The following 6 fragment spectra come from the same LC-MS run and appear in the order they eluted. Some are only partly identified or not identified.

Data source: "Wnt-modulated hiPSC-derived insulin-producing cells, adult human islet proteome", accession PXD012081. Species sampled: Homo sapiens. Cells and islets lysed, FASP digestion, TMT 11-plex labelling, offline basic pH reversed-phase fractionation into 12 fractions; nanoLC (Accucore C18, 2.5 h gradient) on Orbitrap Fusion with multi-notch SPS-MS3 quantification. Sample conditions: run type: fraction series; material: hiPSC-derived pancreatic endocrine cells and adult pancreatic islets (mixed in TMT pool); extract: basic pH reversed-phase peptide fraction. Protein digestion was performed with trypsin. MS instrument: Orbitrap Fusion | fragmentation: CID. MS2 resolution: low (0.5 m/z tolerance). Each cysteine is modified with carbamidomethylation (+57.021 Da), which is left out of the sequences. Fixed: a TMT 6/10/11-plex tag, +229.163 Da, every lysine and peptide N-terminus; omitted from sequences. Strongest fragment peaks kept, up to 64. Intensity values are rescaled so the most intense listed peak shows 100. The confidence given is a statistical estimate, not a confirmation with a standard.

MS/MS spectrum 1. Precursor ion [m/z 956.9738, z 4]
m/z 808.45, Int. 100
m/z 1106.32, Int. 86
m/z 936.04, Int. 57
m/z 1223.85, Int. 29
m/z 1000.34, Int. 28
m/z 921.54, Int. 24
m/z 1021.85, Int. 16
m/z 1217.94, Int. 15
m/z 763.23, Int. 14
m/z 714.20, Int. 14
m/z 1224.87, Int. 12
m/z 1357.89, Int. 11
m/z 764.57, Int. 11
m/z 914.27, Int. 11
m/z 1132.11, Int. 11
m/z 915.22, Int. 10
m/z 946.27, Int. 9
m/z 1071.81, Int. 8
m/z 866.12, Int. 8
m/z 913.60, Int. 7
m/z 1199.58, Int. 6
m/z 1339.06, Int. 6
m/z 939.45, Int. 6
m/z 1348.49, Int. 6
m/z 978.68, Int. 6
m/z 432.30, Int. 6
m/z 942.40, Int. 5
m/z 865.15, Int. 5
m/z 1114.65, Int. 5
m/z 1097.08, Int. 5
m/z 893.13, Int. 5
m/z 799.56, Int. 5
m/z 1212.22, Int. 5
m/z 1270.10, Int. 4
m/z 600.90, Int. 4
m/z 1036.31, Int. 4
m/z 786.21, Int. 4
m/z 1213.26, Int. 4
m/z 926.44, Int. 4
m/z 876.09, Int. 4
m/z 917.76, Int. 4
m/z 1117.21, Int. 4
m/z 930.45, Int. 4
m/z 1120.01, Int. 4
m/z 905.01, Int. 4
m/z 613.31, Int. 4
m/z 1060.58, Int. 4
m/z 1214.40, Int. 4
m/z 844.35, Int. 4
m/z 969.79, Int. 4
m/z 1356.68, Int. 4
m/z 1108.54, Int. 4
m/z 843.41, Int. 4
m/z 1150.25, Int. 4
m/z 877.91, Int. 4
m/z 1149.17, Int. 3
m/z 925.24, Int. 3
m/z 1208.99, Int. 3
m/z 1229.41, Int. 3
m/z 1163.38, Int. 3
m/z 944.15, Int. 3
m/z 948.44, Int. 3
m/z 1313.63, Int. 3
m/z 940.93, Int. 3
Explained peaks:
ion	m/z
y4	613.31
y6	843.41
y9^2+	714.20
y10^2+	764.57
y13^2+	914.27
y14^2+	978.68
y21^3+	1021.85
y24^3+	1132.11
b2	432.30
b5	763.23
b13^2+	1000.34
b15^2+	1106.32
b25^3+	1217.94
Hits: {"SDSEDICLFTKDEPN(deam)STPEKTEQFYR": "moderate, 70%", "SDSEDICLFTKDEPNSTPEKTEQFYR picked at isotope +1": "very low, 5%", "SDSEDICLFTKDEPNSTPEKTEQ(deam)FYR": "very low, 5%", "other": "very low, 20%"}
Protein match: Ribosomal L1 domain-containing protein 1 (RSL1D1, O76021) | Position in protein: 90-115

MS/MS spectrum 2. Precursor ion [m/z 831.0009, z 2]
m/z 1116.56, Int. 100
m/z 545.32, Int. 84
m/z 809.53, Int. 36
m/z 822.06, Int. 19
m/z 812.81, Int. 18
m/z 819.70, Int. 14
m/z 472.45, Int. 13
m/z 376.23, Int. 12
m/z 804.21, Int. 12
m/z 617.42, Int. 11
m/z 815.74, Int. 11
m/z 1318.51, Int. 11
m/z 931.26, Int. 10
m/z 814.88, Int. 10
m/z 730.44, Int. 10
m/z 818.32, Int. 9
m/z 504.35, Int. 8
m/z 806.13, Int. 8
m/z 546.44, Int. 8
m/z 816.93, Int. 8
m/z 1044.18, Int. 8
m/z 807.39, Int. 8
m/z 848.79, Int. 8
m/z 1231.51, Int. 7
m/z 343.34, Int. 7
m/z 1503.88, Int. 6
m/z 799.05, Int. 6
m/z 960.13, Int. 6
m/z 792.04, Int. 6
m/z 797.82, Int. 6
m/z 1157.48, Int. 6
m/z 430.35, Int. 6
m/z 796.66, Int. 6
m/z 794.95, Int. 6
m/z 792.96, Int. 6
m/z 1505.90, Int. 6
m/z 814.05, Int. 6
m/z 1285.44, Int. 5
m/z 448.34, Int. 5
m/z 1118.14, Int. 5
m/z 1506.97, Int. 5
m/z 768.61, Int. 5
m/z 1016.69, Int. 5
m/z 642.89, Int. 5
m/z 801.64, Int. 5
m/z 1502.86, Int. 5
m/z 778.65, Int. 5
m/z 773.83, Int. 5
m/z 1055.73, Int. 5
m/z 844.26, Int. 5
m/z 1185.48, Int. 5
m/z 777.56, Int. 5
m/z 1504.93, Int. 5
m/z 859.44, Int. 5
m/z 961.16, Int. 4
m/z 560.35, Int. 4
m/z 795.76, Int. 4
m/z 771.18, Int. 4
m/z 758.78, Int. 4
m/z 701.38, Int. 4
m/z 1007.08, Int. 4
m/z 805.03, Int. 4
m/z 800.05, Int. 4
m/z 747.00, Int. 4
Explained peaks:
ion	m/z
y1	376.23
y2	504.35
y3	617.42
y4	730.44
y5	859.44
y8	1116.56
y9	1231.51
y10	1318.51
b1	343.34
b3	545.32
b5	701.38
b7	931.26
b9	1157.48
parent-18^2+	822.06
b3 isotope	546.44
Hits: {"LSN(deam)GVTEILQK": "very high, 99%"}
PTMs: deamidation on N3 | Molecular formula: C68[13C]8H131N15[15N]2O23 | Error: +3.6 ppm | Intensity explained: 47% | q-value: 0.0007 | Protein match: Vacuolar protein sorting-associated protein 41 homolog (VPS41, P49754) | Position in protein: 35-45

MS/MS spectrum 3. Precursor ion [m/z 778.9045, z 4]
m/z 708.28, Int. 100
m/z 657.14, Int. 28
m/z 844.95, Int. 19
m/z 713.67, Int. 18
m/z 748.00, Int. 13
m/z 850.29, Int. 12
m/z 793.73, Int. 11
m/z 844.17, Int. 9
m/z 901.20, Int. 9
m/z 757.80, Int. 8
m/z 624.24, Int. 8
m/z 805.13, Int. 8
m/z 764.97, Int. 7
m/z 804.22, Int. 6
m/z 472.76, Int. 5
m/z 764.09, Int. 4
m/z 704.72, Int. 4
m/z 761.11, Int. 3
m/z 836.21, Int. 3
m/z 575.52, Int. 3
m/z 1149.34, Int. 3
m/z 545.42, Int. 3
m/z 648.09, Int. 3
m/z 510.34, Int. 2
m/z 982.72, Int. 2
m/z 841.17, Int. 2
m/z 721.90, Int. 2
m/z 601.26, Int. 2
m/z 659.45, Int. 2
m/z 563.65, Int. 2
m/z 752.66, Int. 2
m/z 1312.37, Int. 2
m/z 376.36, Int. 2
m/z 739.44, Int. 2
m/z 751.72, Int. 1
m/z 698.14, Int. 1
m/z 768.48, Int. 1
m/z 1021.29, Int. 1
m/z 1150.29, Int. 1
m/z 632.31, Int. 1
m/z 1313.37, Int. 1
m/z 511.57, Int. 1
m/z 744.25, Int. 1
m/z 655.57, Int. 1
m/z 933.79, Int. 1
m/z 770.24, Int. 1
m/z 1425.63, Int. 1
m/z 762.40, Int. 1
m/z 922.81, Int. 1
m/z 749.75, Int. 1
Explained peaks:
ion	m/z
y11^2+	708.28
y13^2+	844.95
y14^2+	901.20
b3	545.42
b6	804.22
b9	1149.34
b10^2+	657.14
b11^2+	713.67
b12^2+	793.73
b13^2+	850.29
b9 isotope	1150.29
Hits: {"TTLSN(deam)GGCQYLCLPAPQINPHSPK": "high, 90%"}
PTMs: deamidation on N5 | Molecular formula: C130[13C]8H220N34[15N]2O41S2 | Error: +0.1 ppm | Intensity explained: 64% | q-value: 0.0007 | Protein match: Low-density lipoprotein receptor (LDLR, P01130) | Position in protein: 670-693

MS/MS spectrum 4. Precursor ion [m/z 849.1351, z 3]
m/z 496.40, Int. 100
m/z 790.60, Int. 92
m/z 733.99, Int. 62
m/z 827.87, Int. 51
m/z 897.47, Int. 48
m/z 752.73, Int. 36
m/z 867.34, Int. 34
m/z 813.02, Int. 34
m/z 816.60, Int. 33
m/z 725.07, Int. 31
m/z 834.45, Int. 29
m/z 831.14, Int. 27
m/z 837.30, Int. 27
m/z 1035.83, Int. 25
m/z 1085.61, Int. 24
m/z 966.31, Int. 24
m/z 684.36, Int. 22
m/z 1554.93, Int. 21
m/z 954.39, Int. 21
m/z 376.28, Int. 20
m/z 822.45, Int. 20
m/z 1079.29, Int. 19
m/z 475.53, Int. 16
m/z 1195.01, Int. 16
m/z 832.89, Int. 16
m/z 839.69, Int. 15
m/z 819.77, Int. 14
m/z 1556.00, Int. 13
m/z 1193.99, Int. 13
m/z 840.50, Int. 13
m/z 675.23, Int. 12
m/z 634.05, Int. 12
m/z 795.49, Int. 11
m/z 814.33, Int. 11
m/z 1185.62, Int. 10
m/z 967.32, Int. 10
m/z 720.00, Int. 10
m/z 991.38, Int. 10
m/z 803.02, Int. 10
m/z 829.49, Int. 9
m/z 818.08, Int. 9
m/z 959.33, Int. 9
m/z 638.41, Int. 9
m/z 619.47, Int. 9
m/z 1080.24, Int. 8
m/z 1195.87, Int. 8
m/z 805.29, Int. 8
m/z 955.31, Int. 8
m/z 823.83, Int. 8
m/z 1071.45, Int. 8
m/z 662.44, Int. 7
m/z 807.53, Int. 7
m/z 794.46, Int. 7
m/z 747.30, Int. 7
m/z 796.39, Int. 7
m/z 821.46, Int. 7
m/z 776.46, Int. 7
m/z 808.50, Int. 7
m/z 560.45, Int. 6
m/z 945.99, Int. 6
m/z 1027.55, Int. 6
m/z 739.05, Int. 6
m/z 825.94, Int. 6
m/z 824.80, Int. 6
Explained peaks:
ion	m/z
y1	376.28
y2	475.53
y3	638.41
y4	752.73
y5	867.34
y6	966.31
y12	1554.93
b2	747.30
b4	991.38
b4^2+	496.40
b6^2+	560.45
b7^2+	634.05
b8^2+	684.36
b9^2+	733.99
b10^2+	790.60
b12^2+	897.47
b13^2+	954.39
b15^2+	1085.61
b9-18^2+	725.07
b11-18^2+	831.14
y6 isotope	967.32
y12 isotope	1556.00
Hits: {"CKEN(deam)GAFTVLVDNYVK": "very high, 98%"}
PTMs: deamidation on N4 | Molecular formula: C106[13C]12H188N23[15N]3O33S | Error: -1.2 ppm | Intensity explained: 54% | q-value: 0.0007 | Protein match: Isoleucine--tRNA ligase, cytoplasmic (IARS1, P41252) | Position in protein: 299-314

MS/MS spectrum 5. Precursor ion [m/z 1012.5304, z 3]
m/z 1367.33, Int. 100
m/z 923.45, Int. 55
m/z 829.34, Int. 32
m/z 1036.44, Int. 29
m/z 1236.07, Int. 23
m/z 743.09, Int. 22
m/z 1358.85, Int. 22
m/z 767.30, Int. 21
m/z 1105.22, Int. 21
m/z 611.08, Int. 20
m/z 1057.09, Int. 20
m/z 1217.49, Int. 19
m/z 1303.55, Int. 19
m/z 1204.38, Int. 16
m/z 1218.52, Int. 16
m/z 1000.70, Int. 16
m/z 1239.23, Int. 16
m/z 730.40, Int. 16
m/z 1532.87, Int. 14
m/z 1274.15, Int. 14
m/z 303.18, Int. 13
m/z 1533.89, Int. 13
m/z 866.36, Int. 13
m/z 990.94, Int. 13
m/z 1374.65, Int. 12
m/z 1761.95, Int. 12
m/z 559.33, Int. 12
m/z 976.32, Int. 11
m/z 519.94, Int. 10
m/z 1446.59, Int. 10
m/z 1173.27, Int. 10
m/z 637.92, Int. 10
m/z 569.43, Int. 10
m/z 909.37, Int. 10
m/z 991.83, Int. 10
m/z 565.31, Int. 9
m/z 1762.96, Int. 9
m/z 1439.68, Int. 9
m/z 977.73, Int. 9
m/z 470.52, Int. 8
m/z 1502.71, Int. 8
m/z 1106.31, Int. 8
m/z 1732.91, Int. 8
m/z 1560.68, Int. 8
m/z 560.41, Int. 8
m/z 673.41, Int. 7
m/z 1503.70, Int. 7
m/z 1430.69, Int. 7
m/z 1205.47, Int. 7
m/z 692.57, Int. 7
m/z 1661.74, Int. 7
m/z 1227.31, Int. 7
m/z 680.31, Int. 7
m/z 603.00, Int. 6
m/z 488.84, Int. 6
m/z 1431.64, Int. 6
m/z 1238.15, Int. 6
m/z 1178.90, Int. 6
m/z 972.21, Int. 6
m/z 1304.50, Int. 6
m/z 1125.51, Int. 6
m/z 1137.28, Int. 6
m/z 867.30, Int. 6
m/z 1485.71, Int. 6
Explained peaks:
ion	m/z
y4	673.41
y12^2+	767.30
b6^2+	470.52
b7^2+	519.94
b8^2+	569.43
b11	1502.71
b14^2+	909.37
b18^2+	1125.51
b21^2+	1274.15
b11-18^2+	743.09
b16-18^2+	977.73
b19-18^2+	1173.27
b11 isotope	1503.70
Hits: {"ECPEGHVVTYTPM(ox)APGN(deam)YLIAIK": "low, 40%", "ECPEGHVVTYTPM(ox)APGNYLIAIK picked at isotope +1": "very low, 10%", "ECPEGHVVTYTP(ox)MAPGN(deam)YLIAIK": "very low, 10%", "ECPEGHVVTYTPMAP(ox)GN(deam)YLIAIK": "very low, 5%", "other": "very low, 35%"}

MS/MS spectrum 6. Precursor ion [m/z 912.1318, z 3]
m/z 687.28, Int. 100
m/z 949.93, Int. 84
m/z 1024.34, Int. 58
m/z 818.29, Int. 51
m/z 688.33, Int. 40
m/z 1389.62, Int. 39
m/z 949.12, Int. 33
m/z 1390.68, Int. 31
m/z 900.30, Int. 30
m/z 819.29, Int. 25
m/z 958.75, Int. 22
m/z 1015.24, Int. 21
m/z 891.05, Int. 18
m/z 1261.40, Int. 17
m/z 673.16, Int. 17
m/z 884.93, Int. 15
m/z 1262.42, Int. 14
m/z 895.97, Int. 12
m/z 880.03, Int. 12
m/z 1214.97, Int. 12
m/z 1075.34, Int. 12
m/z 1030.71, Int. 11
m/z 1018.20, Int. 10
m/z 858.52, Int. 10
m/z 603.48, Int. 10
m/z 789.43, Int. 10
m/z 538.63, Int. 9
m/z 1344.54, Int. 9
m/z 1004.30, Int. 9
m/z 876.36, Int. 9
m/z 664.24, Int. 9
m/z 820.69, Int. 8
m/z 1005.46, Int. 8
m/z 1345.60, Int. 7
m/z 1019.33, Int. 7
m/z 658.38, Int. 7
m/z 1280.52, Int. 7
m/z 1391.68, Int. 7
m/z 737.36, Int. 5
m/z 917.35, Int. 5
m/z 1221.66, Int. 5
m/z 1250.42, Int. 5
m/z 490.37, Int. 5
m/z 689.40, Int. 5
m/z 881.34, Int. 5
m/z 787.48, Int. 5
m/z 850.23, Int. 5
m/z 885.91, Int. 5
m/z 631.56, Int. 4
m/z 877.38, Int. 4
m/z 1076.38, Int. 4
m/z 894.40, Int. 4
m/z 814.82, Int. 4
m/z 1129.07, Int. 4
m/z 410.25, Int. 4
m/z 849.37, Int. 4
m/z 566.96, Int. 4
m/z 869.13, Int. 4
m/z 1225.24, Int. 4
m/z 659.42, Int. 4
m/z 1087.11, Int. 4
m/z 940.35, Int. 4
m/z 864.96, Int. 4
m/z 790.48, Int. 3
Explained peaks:
ion	m/z
y6	687.28
y7	818.29
y8	917.35
y9	1018.20
y12^2+	673.16
y13^2+	737.36
b2	490.37
b3	603.48
b5	789.43
b6	876.36
b7	1004.30
b8	1075.34
b10	1261.40
b11	1389.62
b16^2+	958.75
b17^2+	1024.34
b21^2+	1214.97
b22^2+	1280.52
y12-18^2+	664.24
b16-18^2+	949.93
b6-18 or b14^2+	858.52
y8-17 or b15-18^2+	900.30
y6 isotope	688.33
b5 isotope	790.48
y7 isotope	819.29
b6 isotope	877.38
y9 isotope	1019.33
b8 isotope	1076.38
b10 isotope	1262.42
b11 isotope	1390.68
Hits: {"FIIGESQAGEQPTQ(deam)TVMPGQVMR": "very low, 30%", "FIIGESQAGEQ(deam)PTQTVMPGQVMR": "very low, 20%", "FIIGESQAGEQPTQTVMPGQ(deam)VMR": "very low, 15%", "FIIGESQ(deam)AGEQPTQTVMPGQVMR": "very low, 15%", "other": "very low, 20%"}
Protein match: Gephyrin (GPHN, Q9NQX3) | Position in protein: 388-410